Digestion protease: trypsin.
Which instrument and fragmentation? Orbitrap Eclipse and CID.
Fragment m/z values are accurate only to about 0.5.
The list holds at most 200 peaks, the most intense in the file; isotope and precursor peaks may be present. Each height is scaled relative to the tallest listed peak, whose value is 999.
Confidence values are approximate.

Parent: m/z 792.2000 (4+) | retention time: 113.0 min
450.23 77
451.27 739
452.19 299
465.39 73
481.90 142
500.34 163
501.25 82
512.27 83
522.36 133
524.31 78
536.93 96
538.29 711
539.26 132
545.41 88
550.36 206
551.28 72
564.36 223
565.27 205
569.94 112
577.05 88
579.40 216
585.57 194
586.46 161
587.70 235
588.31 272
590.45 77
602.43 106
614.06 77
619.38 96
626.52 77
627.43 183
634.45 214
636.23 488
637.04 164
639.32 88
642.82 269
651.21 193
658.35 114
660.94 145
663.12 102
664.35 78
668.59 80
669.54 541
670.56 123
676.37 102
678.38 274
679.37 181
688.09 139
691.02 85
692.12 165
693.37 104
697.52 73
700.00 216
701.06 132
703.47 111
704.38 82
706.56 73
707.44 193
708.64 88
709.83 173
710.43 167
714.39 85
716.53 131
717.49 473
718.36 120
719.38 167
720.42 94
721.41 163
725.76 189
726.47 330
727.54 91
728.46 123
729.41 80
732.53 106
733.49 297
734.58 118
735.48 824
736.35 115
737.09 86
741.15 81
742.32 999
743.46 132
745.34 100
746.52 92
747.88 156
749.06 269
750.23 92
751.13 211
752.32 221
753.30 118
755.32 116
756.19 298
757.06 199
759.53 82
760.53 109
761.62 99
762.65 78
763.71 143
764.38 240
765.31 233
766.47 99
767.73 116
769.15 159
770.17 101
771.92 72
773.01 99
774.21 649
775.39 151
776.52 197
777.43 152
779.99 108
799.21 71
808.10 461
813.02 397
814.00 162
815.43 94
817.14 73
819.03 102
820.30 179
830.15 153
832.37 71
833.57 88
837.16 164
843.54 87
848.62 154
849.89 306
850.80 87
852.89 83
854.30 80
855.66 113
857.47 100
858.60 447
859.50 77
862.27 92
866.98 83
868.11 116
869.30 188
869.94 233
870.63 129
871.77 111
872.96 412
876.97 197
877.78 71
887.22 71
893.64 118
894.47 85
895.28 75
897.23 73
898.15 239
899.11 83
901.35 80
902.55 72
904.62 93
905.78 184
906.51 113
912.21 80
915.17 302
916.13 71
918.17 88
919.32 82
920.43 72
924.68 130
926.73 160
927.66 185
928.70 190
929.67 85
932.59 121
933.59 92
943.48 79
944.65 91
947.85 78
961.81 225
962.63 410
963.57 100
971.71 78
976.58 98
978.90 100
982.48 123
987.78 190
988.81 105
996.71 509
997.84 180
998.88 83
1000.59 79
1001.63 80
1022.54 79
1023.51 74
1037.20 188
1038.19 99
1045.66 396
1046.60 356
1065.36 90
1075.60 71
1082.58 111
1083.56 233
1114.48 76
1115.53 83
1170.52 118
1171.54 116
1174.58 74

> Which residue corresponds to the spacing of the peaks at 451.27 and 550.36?
The gap comes to 99.09. The residue that fits is valine (V), residue mass 99.07.

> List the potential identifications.
1. [+304.2071]-AVLMENIVYLTNSLELEHIEVK[+304.2071]	0.99

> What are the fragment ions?
451.27 (y1); 452.19 (y1 M+1); 550.36 (y2); 551.28 (y2 M+1); 588.31 (b3); 719.38 (b4); 720.42 (b4 M+1); 735.48 (y16 3+); 808.10 (y11 2+); 858.60 (y12 2+); 915.17 (y13 2+); 962.63 (b6); 963.57 (b6 M+1); 996.71 (y14 2+); 1045.66 (b16-H2O 2+ or y15 2+); 1075.60 (b7); 1174.58 (b8)